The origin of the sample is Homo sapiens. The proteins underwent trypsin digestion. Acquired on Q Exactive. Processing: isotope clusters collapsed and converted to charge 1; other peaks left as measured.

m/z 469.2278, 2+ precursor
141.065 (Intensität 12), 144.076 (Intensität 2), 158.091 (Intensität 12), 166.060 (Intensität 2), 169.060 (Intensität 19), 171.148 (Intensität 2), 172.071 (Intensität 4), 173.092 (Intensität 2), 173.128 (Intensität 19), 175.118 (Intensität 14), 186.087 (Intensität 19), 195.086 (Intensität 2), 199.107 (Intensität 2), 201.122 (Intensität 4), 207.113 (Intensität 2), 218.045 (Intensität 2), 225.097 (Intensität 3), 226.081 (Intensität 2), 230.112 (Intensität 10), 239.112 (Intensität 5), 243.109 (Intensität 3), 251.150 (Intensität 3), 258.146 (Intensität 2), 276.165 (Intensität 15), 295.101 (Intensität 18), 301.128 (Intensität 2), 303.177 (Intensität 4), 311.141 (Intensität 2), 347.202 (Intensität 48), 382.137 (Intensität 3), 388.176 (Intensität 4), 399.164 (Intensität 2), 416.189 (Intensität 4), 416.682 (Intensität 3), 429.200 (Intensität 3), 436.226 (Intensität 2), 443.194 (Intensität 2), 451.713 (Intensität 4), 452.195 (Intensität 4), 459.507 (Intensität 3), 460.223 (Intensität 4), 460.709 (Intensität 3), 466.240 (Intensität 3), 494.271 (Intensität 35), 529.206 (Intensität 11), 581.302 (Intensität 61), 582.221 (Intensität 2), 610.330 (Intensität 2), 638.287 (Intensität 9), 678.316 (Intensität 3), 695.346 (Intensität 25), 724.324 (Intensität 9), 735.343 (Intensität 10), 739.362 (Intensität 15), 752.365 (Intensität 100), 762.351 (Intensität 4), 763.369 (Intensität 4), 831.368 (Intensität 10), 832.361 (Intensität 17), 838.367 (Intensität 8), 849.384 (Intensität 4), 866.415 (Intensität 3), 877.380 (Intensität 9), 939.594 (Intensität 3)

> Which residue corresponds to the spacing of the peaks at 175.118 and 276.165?
A residue mass of 101.048, that of threonine (T), matches the observed gap of 101.047.

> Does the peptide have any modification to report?
No, there is none to report.

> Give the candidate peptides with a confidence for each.
- ANGNSFATR: 0.99

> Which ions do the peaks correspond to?
144.076 (internal NG-CO), 158.091 (a2), 169.060 (b2-NH3), 172.071 (internal NG), 173.092 (internal AT), 175.118 (y1), 186.087 (b2), 225.097 (b3-H2O), 226.081 (b3-NH3), 243.109 (b3), 276.165 (y2), 347.202 (y3), 460.223 (precursor-H2O++), 460.709 (precursor-NH3++), 494.271 (y4), 581.302 (y5), 678.316 (y6-NH3), 695.346 (y6), 735.343 (y7-NH3), 752.365 (y7), 849.384 (y8-NH3), 866.415 (y8)

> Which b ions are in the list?
b2 and b3.

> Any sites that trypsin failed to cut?
Missed cleavages: none.

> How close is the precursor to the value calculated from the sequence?
The calculated value is m/z 469.2279, and the resulting error is -0.3 ppm.

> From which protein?
Small ribosomal subunit protein eS4, X isoform (RPS4X, P62701), residues 213 to 221 (other genes whose proteins hold it: 2).